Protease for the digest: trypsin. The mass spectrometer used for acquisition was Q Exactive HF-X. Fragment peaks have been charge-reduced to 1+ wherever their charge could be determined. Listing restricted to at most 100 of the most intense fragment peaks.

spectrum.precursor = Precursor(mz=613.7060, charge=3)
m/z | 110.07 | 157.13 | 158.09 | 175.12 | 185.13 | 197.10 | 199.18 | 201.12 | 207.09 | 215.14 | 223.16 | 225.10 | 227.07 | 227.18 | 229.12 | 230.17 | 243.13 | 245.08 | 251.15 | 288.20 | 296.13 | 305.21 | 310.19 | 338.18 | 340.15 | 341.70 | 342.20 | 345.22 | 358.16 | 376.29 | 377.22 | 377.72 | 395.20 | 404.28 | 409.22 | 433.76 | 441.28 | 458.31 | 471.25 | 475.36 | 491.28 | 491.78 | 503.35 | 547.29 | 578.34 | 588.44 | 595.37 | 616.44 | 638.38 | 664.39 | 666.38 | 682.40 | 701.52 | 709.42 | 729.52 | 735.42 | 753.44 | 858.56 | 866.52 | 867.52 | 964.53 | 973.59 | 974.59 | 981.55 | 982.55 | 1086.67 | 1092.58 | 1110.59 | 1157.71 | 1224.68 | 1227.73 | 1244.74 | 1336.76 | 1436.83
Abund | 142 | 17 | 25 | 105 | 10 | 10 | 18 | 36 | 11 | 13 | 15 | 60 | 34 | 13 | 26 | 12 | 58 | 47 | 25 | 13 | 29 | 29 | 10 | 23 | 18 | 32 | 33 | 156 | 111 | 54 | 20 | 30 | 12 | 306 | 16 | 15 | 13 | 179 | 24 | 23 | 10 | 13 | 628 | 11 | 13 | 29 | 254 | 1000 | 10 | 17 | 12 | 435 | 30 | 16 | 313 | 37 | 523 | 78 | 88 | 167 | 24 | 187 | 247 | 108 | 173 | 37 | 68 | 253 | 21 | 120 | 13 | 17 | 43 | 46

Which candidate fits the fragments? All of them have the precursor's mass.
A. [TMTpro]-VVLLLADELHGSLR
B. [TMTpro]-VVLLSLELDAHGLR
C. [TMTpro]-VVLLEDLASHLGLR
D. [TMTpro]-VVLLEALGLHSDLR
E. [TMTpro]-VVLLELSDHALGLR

It's C: [TMTpro]-VVLLEDLASHLGLR. Totals of matched b and y ions: 11 for A, 9 for B, 24 for C, 11 for D and 13 for E.

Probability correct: 99%
Fragment assignments:
- y1, 175.12
- y2, 288.20
- y3, 345.22
- y4, 458.31
- y5, 595.37
- y6, 682.40
- y6(2+), 341.70
- y7, 753.44
- y7(2+), 377.22
- y8, 866.52
- y8(2+), 433.76
- y9, 981.55
- y9(2+), 491.28
- y10, 1110.59
- y12, 1336.76
- b1, 404.28
- b2, 503.35
- b3, 616.44
- b4, 729.52
- b5, 858.56
- b6, 973.59
- b7, 1086.67
- b8, 1157.71
- b9, 1244.74
- y1-NH3, 158.09
- y4-NH3, 441.28
- y5-NH3, 578.34
- y6-H2O, 664.39
- y7-H2O, 735.42
- y10-H2O, 1092.58
- a1, 376.29
- a2, 475.36
- a3, 588.44
- a4, 701.52
- LA-CO internal, 157.13
- LA internal, 185.13
- SH-CO internal, 197.10
- LL-CO internal, 199.18
- DL-CO internal, 201.12
- SH-H2O internal, 207.09
- LE-CO internal, 215.14
- HL-CO internal, 223.16
- SH internal, 225.10
- ED-H2O internal, 227.07
- LL internal, 227.18
- DL internal, 229.12
- LE internal, 243.13
- ED internal, 245.08
- HL internal, 251.15
- ASH internal, 296.13
- SHL internal, 338.18
- LED-H2O internal, 340.15
- LED internal, 358.16
- SHLG internal, 395.20
- LASH internal, 409.22
- LLED internal, 471.25
- immonium H, 110.07
- cleaved tag, 305.21